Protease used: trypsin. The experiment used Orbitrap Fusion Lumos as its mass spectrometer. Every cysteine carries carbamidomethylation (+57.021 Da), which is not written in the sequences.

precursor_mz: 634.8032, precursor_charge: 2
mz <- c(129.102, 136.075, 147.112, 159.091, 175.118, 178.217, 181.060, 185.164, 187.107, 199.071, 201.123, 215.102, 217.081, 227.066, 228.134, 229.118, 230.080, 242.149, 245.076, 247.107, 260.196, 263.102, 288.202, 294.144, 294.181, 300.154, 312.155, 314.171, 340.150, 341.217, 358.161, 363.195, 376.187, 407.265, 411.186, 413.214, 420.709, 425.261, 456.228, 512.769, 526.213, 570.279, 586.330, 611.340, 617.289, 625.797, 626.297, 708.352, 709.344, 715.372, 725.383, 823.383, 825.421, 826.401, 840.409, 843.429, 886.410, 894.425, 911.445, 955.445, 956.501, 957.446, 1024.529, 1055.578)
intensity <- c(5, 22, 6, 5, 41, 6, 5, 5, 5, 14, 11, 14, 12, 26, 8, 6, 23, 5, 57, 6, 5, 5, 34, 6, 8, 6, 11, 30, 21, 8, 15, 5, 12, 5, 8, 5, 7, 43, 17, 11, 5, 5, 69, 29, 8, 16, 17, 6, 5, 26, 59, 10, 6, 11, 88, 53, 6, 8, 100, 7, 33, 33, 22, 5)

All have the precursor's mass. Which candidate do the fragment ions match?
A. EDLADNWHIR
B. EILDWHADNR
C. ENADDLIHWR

Candidate A, EDLADNWHIR.

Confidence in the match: 99%
Assignments: [(159.091, "immonium W"), (175.118, "y1"), (201.123, "internal DL-CO"), (217.081, "a2"), (227.066, "b2-H2O"), (229.118, "internal DL"), (245.076, "b2"), (288.202, "y2"), (300.154, "internal DLA"), (340.150, "b3-H2O"), (358.161, "b3"), (363.195, "y5++"), (411.186, "b4-H2O"), (420.709, "y6++"), (425.261, "y3"), (456.228, "y7++"), (512.769, "y8++"), (526.213, "b5-H2O"), (570.279, "y9++"), (611.340, "y4"), (625.797, "prec-H2O++"), (626.297, "prec-H2O++ isotope"), (708.352, "y5-NH3"), (725.383, "y5"), (823.383, "y6-NH3"), (840.409, "y6"), (894.425, "y7-NH3"), (911.445, "y7"), (1024.529, "y8")]
Likely also present: VDVIQEPGLSGR (2+), giving b2 215.102, b3 314.171, y6 586.330, y7 715.372, y8 843.429, y10 1055.578